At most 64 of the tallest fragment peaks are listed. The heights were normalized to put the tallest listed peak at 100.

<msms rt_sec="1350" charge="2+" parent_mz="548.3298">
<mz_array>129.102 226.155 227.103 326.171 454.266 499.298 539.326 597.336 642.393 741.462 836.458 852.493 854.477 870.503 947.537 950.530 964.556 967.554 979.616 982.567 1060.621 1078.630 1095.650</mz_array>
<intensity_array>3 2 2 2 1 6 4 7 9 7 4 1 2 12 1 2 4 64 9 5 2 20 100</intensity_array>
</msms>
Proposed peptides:
* KPEVPREKL (confidence 99%)
Calculated monoisotopic mass: 1094.6448 Da
Precursor mass error: +0.2 ppm
Matched intensity: 80%
Bonds covered: 6 of 8
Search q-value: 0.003
Source protein: La-related protein 1 (LARP1, Q6PKG0)
Residues: 260-268
Species: Homo sapiens
Order not fixed by the main ion series: P5-E7
Marked peaks:
| m/z | ion |
|---|---|
| 226.155 | b2 |
| 227.103 | int. PE |
| 326.171 | int. PEV |
| 454.266 | b4 |
| 539.326 | p-H2O++ |
| 642.393 | y5 |
| 741.462 | y6 |
| 836.458 | b7 |
| 852.493 | y7-H2O |
| 870.503 | y7 |
| 947.537 | b8-NH3 |
| 950.530 | y8-NH3 |
| 964.556 | b8 |
| 967.554 | y8 |
| 1095.650 | p |

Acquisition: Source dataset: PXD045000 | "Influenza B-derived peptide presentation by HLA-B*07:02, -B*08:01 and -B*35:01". Source organism: Homo sapiens. The sample: strain: C1R.B*07:02; material: B-lymphoblastoid cells; genotype: transfected with HLA-B*07:02; treatment: uninfected; extract: HLA class I peptides immunopurified with W6/32 antibody; fraction: pool 9. No protease step here; the peptides were measured undigested. Instrument of acquisition: Q Exactive.